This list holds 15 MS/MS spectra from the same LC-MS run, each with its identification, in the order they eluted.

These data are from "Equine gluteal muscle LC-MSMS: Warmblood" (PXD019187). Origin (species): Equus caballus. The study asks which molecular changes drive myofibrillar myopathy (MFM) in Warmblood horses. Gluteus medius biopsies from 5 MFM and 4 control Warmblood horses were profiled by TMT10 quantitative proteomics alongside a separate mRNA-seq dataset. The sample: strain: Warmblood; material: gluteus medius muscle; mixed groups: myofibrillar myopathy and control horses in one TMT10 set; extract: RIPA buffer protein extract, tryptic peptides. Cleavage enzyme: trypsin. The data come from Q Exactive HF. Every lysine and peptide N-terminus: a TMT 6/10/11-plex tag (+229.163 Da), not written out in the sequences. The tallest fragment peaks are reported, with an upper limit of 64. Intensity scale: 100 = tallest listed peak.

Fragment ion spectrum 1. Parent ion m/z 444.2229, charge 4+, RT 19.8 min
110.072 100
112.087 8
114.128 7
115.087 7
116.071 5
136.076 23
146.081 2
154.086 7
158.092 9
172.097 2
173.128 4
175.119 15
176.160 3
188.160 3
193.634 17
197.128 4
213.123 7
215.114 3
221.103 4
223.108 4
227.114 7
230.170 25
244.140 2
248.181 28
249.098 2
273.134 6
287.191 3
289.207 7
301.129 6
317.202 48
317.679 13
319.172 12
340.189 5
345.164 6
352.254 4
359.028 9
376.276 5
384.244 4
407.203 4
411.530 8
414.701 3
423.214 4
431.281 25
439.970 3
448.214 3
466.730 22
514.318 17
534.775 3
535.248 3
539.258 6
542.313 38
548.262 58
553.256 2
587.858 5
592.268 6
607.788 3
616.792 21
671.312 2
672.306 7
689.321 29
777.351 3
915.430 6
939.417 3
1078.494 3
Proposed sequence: SPQHYSRPGSESGR (0.99)
Elemental formula: C71[13C]4H117N24[15N]O25
Calculated monoisotopic mass: 1772.8757 Da
Species: Equus caballus
Neutral mass: 1772.862 Da
Order not fixed by the main ion series: P2-Q3, S12-G13
Fragment annotation:
imm(H): 110.07
imm(R-NH3): 112.09
imm(Y): 136.08
y1-NH3+: 158.09
y1+: 175.12
y2-NH3+: 215.11
cleaved tag: 230.17
SR internal: 244.14
HY-CO internal: 273.13
a1+: 289.21
HY internal: 301.13
b1+: 317.20
y3+: 319.17
b4++: 340.19
y7++: 345.16
YSR internal: 407.20
y11+++: 411.53
y8-NH3++: 414.70
y8++: 423.21
precursor-NH3++++: 439.97
y4+: 448.21
y9++: 466.73
a3+: 514.32
b7-NH3++: 534.78
y5+: 535.25
y10-H2O++: 539.26
b3+: 542.31
y10++: 548.26
y6+: 592.27
y11-H2O++: 607.79
y11++: 616.79
y7-H2O+: 671.31
y7+: 689.32
y9-NH3+: 915.43
y10-NH3+: 1078.49

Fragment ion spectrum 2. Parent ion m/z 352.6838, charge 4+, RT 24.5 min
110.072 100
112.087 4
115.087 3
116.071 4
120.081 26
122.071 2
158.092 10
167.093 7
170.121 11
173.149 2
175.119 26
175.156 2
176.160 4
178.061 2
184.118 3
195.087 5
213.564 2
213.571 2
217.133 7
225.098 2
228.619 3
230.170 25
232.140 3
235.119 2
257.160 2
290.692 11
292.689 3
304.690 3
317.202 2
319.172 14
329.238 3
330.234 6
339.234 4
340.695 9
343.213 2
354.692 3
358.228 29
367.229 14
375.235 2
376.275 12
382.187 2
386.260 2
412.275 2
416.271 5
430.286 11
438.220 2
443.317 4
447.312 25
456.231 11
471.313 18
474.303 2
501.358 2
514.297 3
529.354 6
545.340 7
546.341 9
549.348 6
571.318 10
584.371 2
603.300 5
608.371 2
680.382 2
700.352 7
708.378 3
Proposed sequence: HFGHPFHSGR (0.99)
Elemental formula: C62[13C]4H91N20[15N]O14
Calculated monoisotopic mass: 1406.7159 Da
Species: Equus caballus
Neutral mass: 1406.706 Da
Order not fixed by the main ion series: none
Fragment annotation:
imm(H): 110.07
imm(R-NH3): 112.09
imm(F): 120.08
y1-NH3+: 158.09
GH-CO internal: 167.09
y1+: 175.12
b1++: 184.12
GH internal: 195.09
HS internal: 225.10
y4++: 228.62
cleaved tag: 230.17
y2+: 232.14
HP internal: 235.12
y3+: 319.17
a1+: 339.23
b4++: 354.69
b1+: 367.23
HPF internal: 382.19
y4-H2O+: 438.22
y4+: 456.23
b2+: 514.30
b3+: 571.32
y5+: 603.30
a4+: 680.38
y6+: 700.35
b4+: 708.38

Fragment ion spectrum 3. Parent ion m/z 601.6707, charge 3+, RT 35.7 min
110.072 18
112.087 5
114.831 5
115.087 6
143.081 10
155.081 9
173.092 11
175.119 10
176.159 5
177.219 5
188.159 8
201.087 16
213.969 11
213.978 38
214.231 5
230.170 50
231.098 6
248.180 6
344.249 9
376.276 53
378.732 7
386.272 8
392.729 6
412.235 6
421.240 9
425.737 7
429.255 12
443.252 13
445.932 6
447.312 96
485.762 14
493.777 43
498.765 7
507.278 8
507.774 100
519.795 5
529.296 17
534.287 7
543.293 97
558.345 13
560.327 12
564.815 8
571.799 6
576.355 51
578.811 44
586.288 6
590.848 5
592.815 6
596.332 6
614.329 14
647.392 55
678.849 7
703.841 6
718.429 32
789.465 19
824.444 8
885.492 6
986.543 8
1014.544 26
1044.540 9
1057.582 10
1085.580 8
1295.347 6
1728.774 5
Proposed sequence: RPEATTEAAAEAK (0.99)
Elemental formula: C71[13C]8H133N19[15N]2O26
Calculated monoisotopic mass: 1801.9940 Da
Species: Equus caballus
Neutral mass: 1801.990 Da
Order not fixed by the main ion series: P2-T5
Fragment annotation:
imm(R-NH3): 112.09
AA-CO internal: 115.09
AA internal: 143.08
AT-H2O internal: 155.08
AT internal: 173.09
EA internal: 201.09
cleaved tag: 230.17
TE internal: 231.10
y1+: 376.28
b1+: 386.27
b5++: 392.73
b6++: 443.25
y2+: 447.31
b7-H2O++: 498.77
b7++: 507.77
b8-H2O++: 534.29
b8++: 543.29
y3-H2O+: 558.35
y3+: 576.36
b9++: 578.81
b10++: 614.33
y4+: 647.39
b11++: 678.85
y5+: 718.43
y6+: 789.47
b6+: 885.49
a7+: 986.54
b7+: 1014.54
a8+: 1057.58
b8+: 1085.58

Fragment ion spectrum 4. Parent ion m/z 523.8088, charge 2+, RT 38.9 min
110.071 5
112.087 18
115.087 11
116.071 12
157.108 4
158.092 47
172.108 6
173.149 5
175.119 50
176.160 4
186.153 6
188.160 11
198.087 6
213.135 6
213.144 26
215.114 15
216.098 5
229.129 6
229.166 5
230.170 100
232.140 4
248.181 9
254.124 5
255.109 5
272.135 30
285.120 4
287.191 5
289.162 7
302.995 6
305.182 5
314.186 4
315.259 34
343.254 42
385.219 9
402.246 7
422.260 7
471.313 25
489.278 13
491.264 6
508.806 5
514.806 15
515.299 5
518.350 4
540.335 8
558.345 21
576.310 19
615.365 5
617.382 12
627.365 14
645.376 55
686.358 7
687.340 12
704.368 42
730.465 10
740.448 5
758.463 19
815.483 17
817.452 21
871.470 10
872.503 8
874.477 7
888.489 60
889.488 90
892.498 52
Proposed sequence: IQSSLGGR (0.99)
Elemental formula: C41[13C]4H80N13[15N]O14
Calculated monoisotopic mass: 1045.6083 Da
Species: Equus caballus
Neutral mass: 1045.603 Da
Order not fixed by the main ion series: none
Fragment annotation:
imm(R-NH3): 112.09
y1-H2O+: 157.11
y1-NH3+: 158.09
y1+: 175.12
QS-H2O internal: 198.09
y2-NH3+: 215.11
QS internal: 216.10
cleaved tag: 230.17
y2+: 232.14
y3-NH3+: 272.14
y3+: 289.16
a1+: 315.26
b1+: 343.25
y4-NH3+: 385.22
y4+: 402.25
b2+: 471.31
y5+: 489.28
precursor-H2O++: 514.81
precursor-NH3++: 515.30
b3-H2O+: 540.34
b3+: 558.35
y6+: 576.31
a4+: 617.38
b4-H2O+: 627.37
b4+: 645.38
y7-H2O+: 686.36
y7-NH3+: 687.34
y7+: 704.37
a5+: 730.47
b5-H2O+: 740.45
b5+: 758.46
b6+: 815.48
b7+: 872.50

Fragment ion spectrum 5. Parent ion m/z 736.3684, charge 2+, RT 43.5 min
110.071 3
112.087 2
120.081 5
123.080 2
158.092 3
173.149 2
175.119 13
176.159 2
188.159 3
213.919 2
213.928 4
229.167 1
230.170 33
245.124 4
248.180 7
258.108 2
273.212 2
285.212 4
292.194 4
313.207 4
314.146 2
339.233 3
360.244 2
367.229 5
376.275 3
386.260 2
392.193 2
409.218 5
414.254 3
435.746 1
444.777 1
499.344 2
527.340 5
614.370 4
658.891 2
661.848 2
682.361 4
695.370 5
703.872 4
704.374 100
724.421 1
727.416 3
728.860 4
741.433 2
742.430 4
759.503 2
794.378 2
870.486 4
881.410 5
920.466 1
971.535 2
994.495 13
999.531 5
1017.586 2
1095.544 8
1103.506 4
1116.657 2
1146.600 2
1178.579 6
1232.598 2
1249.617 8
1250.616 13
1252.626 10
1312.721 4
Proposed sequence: M(ox)TISQQEFSR (0.99)
Elemental formula: C59[13C]4H103N16[15N]O21S
Calculated monoisotopic mass: 1470.7340 Da
Species: Equus caballus
Neutral mass: 1470.722 Da
Order not fixed by the main ion series: Q5-E7, F8-S9
Fragment annotation:
imm(R-NH3): 112.09
imm(F): 120.08
y1-NH3+: 158.09
y1+: 175.12
cleaved tag: 230.17
y2-NH3+: 245.12
y3-NH3+: 392.19
y3+: 409.22
b2-CH4SO+: 414.25
b3-CH4SO+: 527.34
b4-CH4SO+: 614.37
precursor-CH4SO++: 704.37
b5-CH4SO+: 742.43
y6+: 794.38
b6-CH4SO+: 870.49
y7+: 881.41
y8+: 994.50
b7-CH4SO+: 999.53
y9+: 1095.54
b8-CH4SO+: 1146.60

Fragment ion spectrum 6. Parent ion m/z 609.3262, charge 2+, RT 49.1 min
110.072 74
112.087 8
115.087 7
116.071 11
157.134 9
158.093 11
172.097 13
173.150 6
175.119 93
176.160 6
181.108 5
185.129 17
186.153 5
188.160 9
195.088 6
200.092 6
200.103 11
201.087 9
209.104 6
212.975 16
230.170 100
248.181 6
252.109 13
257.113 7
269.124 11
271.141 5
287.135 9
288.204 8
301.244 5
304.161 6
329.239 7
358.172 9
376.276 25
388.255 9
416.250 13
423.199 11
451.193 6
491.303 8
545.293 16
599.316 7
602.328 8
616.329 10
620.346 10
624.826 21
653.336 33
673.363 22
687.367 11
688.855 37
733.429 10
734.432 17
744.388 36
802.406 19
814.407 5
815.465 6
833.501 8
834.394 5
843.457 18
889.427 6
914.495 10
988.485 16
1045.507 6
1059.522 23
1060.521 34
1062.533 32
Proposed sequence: WEAAGVAER (0.99)
Elemental formula: C51[13C]4H85N14[15N]O16
Calculated monoisotopic mass: 1216.6403 Da
Neutral mass: 1216.638 Da
Order not fixed by the main ion series: none
Fragment annotation:
imm(R-NH3): 112.09
y1-NH3+: 158.09
y1+: 175.12
AAG internal: 200.10
cleaved tag: 230.17
y2-NH3+: 287.14
y2+: 304.16
y3-NH3+: 358.17
a1+: 388.26
b1+: 416.25
b2+: 545.29
y6+: 602.33
b3+: 616.33
y7+: 673.36
b4+: 687.37
b5+: 744.39
y8+: 802.41
a6+: 815.47
b6+: 843.46
b7+: 914.50

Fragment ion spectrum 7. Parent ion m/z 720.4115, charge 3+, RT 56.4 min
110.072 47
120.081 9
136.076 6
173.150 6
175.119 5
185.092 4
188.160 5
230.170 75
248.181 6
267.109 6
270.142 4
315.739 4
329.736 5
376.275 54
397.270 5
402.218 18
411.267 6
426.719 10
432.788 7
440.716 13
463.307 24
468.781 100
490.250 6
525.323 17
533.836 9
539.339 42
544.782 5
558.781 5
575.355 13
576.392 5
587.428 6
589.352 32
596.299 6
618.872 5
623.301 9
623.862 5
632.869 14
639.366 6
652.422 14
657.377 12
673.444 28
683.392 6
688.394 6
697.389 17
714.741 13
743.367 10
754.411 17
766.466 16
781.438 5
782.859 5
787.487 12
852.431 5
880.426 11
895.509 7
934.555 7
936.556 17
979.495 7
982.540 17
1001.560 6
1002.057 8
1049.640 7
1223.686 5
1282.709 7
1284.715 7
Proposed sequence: KAYDLQSENLYK (0.99)
Elemental formula: C90[13C]12H162N19[15N]3O28
Calculated monoisotopic mass: 2158.2243 Da
Species: Equus caballus
Neutral mass: 2158.213 Da
Order not fixed by the main ion series: none
Fragment annotation:
imm(Y): 136.08
cleaved tag: 230.17
b2++: 329.74
y1+: 376.28
b3++: 411.27
b4++: 468.78
b5++: 525.32
y2+: 539.34
b1+: 587.43
b6++: 589.35
b7-H2O++: 623.86
b7++: 632.87
y3+: 652.42
b8++: 697.39
precursor-NH3+++: 714.74
b9++: 754.41
y4+: 766.47
y5+: 895.51
b4+: 936.56
y6+: 982.54
b5+: 1049.64
y8+: 1223.69

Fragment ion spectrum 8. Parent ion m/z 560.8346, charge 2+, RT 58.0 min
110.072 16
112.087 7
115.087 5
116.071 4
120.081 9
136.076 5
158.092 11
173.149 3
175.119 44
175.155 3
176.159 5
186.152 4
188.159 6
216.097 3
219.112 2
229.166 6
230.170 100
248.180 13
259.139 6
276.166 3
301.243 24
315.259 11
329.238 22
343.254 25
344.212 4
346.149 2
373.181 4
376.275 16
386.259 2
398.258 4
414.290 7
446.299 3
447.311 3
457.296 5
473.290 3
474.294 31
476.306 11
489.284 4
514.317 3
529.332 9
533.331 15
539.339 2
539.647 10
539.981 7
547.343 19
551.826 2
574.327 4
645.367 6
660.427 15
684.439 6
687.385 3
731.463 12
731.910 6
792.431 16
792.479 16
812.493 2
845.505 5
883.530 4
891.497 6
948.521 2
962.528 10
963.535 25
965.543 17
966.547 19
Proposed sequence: VFALANTR (0.99)
Elemental formula: C48[13C]4H86N13[15N]O13
Calculated monoisotopic mass: 1119.6603 Da
Species: Equus caballus
Neutral mass: 1119.655 Da
Order not fixed by the main ion series: none
Fragment annotation:
imm(R-NH3): 112.09
imm(F): 120.08
y1-NH3+: 158.09
y1+: 175.12
cleaved tag: 230.17
y2-NH3+: 259.14
y2+: 276.17
a1+: 301.24
b1+: 329.24
y3-NH3+: 373.18
b2+: 476.31
b3-H2O+: 529.33
b3+: 547.34
precursor-H2O++: 551.83
y5+: 574.33
y6+: 645.37
b4+: 660.43
b5+: 731.46
y7+: 792.43
b6+: 845.51

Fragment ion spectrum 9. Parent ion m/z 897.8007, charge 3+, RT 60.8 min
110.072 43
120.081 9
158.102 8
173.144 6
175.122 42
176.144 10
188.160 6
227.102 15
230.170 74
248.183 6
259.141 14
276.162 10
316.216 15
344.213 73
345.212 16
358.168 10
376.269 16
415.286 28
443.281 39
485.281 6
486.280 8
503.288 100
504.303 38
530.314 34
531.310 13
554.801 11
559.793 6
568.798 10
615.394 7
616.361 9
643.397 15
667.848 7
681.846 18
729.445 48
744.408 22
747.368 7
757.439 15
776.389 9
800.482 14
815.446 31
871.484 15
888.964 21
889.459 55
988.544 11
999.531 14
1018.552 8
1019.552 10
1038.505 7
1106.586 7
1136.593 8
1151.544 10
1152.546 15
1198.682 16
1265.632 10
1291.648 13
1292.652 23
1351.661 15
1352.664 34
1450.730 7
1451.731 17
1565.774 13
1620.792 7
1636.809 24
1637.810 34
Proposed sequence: GTDLQAPSHPEMPLGMAPQQK (0.99)
Elemental formula: C111[13C]8H193N29[15N]2O35S2
Calculated monoisotopic mass: 2690.3926 Da
Species: Equus caballus
Neutral mass: 2690.380 Da
Order not fixed by the main ion series: G1-Q5, P7-S8, P10-E11, P13-L14, G15-M16, P18-K21
Fragment annotation:
imm(H): 110.07
cleaved tag: 230.17
b9-H2O++: 559.79
b9++: 568.80
b11++: 681.85
y4+: 729.45
b5+: 744.41
b12++: 747.37
y5+: 800.48
b6+: 815.45
y7+: 988.54
b8+: 999.53
b9+: 1136.59
y9+: 1198.68
Probable co-eluting peptide: NVSLNNFSADQVTR, charge 2, m/z 897.46; its peaks: y1+ 175.12, y2+ 276.16, b2+ 443.28, y4+ 503.29, b3+ 530.31, b4+ 643.40, b5+ 757.44, y7+ 776.39, b6+ 871.48, b7+ 1018.55, y10+ 1151.54, b10+ 1291.65, y12+ 1351.66, y13+ 1450.73

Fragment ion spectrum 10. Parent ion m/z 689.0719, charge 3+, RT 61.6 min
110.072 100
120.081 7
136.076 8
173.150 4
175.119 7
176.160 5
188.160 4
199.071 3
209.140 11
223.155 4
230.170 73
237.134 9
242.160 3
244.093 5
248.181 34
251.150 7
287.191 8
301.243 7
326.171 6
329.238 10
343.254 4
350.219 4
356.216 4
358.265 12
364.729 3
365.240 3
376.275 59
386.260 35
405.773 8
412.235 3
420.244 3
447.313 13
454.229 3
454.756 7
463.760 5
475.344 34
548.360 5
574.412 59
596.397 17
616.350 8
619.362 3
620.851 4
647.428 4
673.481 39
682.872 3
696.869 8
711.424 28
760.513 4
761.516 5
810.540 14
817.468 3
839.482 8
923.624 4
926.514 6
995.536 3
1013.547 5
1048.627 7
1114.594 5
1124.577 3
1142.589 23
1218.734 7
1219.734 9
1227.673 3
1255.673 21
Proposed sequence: GVPLDQSSELHVVVK (0.99)
Elemental formula: C87[13C]8H159N21[15N]2O27
Calculated monoisotopic mass: 2064.1985 Da
Species: Equus caballus
Neutral mass: 2064.194 Da
Order not fixed by the main ion series: P3-L4
Fragment annotation:
imm(H): 110.07
HV-CO internal: 209.14
LH-CO internal: 223.16
cleaved tag: 230.17
HV internal: 237.13
DQ internal: 244.09
LH internal: 251.15
b1+: 287.19
PLD internal: 326.17
LHV internal: 350.22
a2+: 358.27
y1+: 376.28
b2+: 386.26
y5++: 405.77
PLDQ internal: 454.23
y2+: 475.34
y3+: 574.41
b4+: 596.40
y4+: 673.48
b11++: 696.87
b5+: 711.42
y5+: 810.54
b6+: 839.48
y6+: 923.62
b7+: 926.51
b8-H2O+: 995.54
b8+: 1013.55
a9+: 1114.59
b9-H2O+: 1124.58
b9+: 1142.59
a10+: 1227.67
b10+: 1255.67

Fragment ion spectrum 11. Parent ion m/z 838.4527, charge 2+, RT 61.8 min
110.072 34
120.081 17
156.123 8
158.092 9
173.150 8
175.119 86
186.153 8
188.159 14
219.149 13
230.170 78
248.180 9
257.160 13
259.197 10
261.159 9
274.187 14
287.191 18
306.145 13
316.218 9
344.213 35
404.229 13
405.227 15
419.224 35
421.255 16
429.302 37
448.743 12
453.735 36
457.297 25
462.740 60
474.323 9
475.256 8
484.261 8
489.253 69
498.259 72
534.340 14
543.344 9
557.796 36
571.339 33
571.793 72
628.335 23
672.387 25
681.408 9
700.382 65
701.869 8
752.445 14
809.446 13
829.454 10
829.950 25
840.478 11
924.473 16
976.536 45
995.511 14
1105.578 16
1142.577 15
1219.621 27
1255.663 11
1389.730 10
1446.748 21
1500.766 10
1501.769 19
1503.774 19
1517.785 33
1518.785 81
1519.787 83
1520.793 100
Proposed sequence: GGINEHSAFLFVR (0.99)
Elemental formula: C74[13C]4H119N20[15N]O20
Calculated monoisotopic mass: 1674.9045 Da
Species: Equus caballus
Neutral mass: 1674.891 Da
Order not fixed by the main ion series: none
Fragment annotation:
imm(H): 110.07
imm(F): 120.08
y1-NH3+: 158.09
y1+: 175.12
cleaved tag: 230.17
y2-NH3+: 257.16
a1+: 259.20
FL internal: 261.16
y2+: 274.19
b1+: 287.19
SAF internal: 306.15
a2+: 316.22
b2+: 344.21
y3-NH3+: 404.23
b6++: 419.22
y3+: 421.26
a3+: 429.30
b7-H2O++: 453.74
b3+: 457.30
b7++: 462.74
b8-H2O++: 489.25
b8++: 498.26
y4+: 534.34
a4+: 543.34
b4+: 571.34
b9++: 571.79
b10++: 628.34
a5+: 672.39
y5+: 681.41
b5+: 700.38
b11++: 701.87
y6+: 752.45
precursor-H2O++: 829.45
precursor-NH3++: 829.95
b7+: 924.47
y8+: 976.54
b8+: 995.51
y9+: 1105.58
b9+: 1142.58
y10+: 1219.62
b10+: 1255.66
y12+: 1389.73

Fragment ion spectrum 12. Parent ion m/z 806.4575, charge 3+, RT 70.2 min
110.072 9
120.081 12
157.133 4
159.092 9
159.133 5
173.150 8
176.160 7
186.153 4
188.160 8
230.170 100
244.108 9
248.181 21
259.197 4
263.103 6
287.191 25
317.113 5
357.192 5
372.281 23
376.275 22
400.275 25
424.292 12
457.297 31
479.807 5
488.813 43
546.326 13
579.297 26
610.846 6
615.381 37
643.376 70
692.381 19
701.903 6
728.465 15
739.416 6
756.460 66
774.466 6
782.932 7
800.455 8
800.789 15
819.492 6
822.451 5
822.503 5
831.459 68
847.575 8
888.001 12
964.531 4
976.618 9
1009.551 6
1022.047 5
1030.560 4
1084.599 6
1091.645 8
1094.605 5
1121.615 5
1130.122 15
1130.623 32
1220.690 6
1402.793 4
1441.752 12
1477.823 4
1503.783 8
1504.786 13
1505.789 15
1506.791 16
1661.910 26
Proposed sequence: GIGWLPSGSLEDEKNK (0.99)
Elemental formula: C100[13C]12H180N23[15N]3O32
Calculated monoisotopic mass: 2416.3571 Da
Species: Equus caballus
Neutral mass: 2416.351 Da
Order not fixed by the main ion series: G8-S9
Fragment annotation:
imm(W): 159.09
cleaved tag: 230.17
GW internal: 244.11
a1+: 259.20
b1+: 287.19
IGW internal: 357.19
a2+: 372.28
y1+: 376.28
b2+: 400.28
y3++: 424.29
b3+: 457.30
y4-H2O++: 479.81
y4++: 488.81
y5++: 546.33
y6++: 610.85
a4+: 615.38
b4+: 643.38
y8-H2O++: 701.90
a5+: 728.47
y9++: 739.42
b5+: 756.46
y10++: 782.93
precursor-H2O+++: 800.46
precursor-NH3+++: 800.79
y11-H2O++: 822.45
y11++: 831.46
y3+: 847.58
y12++: 888.00
b14++: 964.53
y4+: 976.62
y14++: 1009.55
b9+: 1084.60
y5+: 1091.65
y6+: 1220.69
y8-H2O+: 1402.79
b12+: 1441.75
y9+: 1477.82
y11+: 1661.91

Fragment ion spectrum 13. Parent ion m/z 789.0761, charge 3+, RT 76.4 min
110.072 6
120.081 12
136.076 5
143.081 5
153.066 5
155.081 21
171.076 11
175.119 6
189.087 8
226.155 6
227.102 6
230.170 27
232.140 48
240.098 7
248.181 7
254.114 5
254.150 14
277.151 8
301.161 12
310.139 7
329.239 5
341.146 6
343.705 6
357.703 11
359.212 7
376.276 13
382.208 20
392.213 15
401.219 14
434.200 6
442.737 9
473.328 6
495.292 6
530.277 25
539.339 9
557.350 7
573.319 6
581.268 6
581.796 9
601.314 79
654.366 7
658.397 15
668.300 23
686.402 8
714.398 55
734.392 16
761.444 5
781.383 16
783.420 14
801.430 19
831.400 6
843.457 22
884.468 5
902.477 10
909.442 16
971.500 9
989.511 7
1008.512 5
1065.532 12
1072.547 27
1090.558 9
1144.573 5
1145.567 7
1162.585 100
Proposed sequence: DGQAISTSTLPGVQISFSDGR (0.99)
Elemental formula: C98[13C]4H166N27[15N]O36
Calculated monoisotopic mass: 2364.2124 Da
Species: Equus caballus
Neutral mass: 2364.206 Da
Order not fixed by the main ion series: D1-Q3, S18-D19
Fragment annotation:
imm(F): 120.08
PG internal: 155.08
ST-H2O internal: 171.08
y1+: 175.12
ST internal: 189.09
cleaved tag: 230.17
y2+: 232.14
PGV internal: 254.15
PGVQ internal: 382.21
y4+: 434.20
PGVQI internal: 495.29
b3+: 530.28
a4+: 573.32
y5+: 581.27
y11++: 581.80
b4+: 601.31
y6+: 668.30
a5+: 686.40
b5+: 714.40
y7+: 781.38
b6+: 801.43
b7-H2O+: 884.47
b7+: 902.48
y8+: 909.44
b8-H2O+: 971.50
b8+: 989.51
y9+: 1008.51
y10+: 1065.53
b9-H2O+: 1072.55
b9+: 1090.56
y11-H2O+: 1144.57
y11-NH3+: 1145.57
y11+: 1162.59

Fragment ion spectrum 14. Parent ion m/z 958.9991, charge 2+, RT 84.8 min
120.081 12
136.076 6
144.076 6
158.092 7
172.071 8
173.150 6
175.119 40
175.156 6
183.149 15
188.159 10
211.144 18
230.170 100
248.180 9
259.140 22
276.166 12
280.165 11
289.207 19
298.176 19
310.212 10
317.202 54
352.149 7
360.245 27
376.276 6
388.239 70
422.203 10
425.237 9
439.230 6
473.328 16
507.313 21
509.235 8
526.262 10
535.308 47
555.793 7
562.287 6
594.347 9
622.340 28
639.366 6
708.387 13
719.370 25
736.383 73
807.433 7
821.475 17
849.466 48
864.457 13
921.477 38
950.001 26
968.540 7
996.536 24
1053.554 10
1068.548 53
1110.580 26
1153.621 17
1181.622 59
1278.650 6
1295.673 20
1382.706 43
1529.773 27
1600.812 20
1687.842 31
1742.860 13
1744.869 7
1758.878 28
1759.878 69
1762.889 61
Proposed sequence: SAFSNLFGGAPLSYTR (0.99)
Elemental formula: C85[13C]4H134N21[15N]O25
Calculated monoisotopic mass: 1915.9995 Da
Species: Equus caballus
Neutral mass: 1915.984 Da
Order not fixed by the main ion series: P11-L12
Fragment annotation:
imm(F): 120.08
imm(Y): 136.08
y1-NH3+: 158.09
y1+: 175.12
PL-CO internal: 183.15
PL internal: 211.14
cleaved tag: 230.17
y2-NH3+: 259.14
y2+: 276.17
PLS-H2O internal: 280.17
a1+: 289.21
PLS internal: 298.18
b1+: 317.20
SYT internal: 352.15
a2+: 360.25
b2+: 388.24
y3-NH3+: 422.20
y3+: 439.23
a3+: 507.31
y4-NH3+: 509.24
y4+: 526.26
b3+: 535.31
PLSYT internal: 562.29
a4+: 594.35
b4+: 622.34
a5+: 708.39
b5+: 736.38
y7+: 807.43
a6+: 821.48
b6+: 849.47
y8+: 864.46
y9+: 921.48
precursor-H2O++: 950.00
a7+: 968.54
b7+: 996.54
b8+: 1053.55
y10+: 1068.55
b9+: 1110.58
a10+: 1153.62
b10+: 1181.62
y12+: 1295.67
y13+: 1382.71
y14+: 1529.77
y15+: 1600.81

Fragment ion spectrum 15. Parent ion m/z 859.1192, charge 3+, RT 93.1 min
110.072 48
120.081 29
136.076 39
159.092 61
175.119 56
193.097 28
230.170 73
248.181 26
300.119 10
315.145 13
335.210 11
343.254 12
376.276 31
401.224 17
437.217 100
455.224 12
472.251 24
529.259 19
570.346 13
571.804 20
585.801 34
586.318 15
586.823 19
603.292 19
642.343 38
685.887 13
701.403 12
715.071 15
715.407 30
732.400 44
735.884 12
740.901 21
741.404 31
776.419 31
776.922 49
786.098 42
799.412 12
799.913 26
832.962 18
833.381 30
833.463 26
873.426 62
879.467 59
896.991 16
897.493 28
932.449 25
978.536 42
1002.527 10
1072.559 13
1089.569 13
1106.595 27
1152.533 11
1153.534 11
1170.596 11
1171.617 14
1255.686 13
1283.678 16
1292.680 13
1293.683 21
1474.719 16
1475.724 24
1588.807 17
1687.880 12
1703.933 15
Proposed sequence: NREEDPSLLWQVFGSATGLAR (0.90)
Elemental formula: C111[13C]4H180N31[15N]O35
Calculated monoisotopic mass: 2574.3393 Da
Species: Equus caballus
Neutral mass: 2574.336 Da
Order not fixed by the main ion series: N1-D5, P6-S7, G14-A20
Fragment annotation:
imm(F): 120.08
imm(W): 159.09
y1+: 175.12
cleaved tag: 230.17
DPS internal: 300.12
WQ internal: 315.15
b5++: 437.22
b7++: 529.26
b8++: 585.80
b9++: 642.34
y8+: 732.40
b11++: 799.41
b5+: 873.43
y9+: 879.47
y10+: 978.54
y11-NH3+: 1089.57
y11+: 1106.60
b8+: 1170.60
b8+ isotope: 1171.62
a9+: 1255.69
b9+: 1283.68
y12+: 1292.68
Probable co-eluting peptide: LAASEAATAISHQAIQILGGM(ox)GYVTEMPAER, charge 4, m/z 858.69; its peaks: y4+ 472.25, y5+ 603.29, b5+ 701.40, y7+ 833.38, y8+ 932.45, y10+ 1152.53